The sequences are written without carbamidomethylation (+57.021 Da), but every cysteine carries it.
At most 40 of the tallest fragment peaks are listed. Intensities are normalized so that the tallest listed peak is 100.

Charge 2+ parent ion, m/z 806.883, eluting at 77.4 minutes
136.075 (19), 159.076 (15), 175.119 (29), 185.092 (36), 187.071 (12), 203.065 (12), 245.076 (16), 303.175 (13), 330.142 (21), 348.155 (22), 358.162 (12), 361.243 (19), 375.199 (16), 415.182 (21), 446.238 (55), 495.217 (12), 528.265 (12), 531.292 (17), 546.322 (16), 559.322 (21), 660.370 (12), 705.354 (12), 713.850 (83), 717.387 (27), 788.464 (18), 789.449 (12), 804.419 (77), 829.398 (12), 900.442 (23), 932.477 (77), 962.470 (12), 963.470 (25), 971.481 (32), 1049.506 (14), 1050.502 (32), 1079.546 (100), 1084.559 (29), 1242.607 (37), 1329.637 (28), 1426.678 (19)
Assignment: GEPSYFQSSVNIER - 0.99
Chemical formula: C70H105N19O25; Calculated monoisotopic mass: 1611.7529 Da
Peak labels:
mz,ion
175.12,y_1
531.29,y_4
717.39,y_6
804.42,y_7
932.48,y_8
1079.55,y_9
1242.61,y_10
1329.64,y_11
713.85,y_12++
187.07,b_2
159.08,a_2
185.09,int(PS)
330.14,int(PSY-H2O)
348.16,int(PSY)
136.08,Y immonium
Likely co-fragmented peptide: AVDEIIAANPDQVEK, 2+, precursor 806.41. Ions: b_4 415.18, b_5 528.27, y_7 829.40, y_8 900.44, y_9 971.48, y_10 1084.56

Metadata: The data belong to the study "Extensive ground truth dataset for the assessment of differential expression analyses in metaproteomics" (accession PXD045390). The peptides result from digestion with trypsin. Peptides were fragmented with HCD and the spectra were recorded on Orbitrap Exploris 480.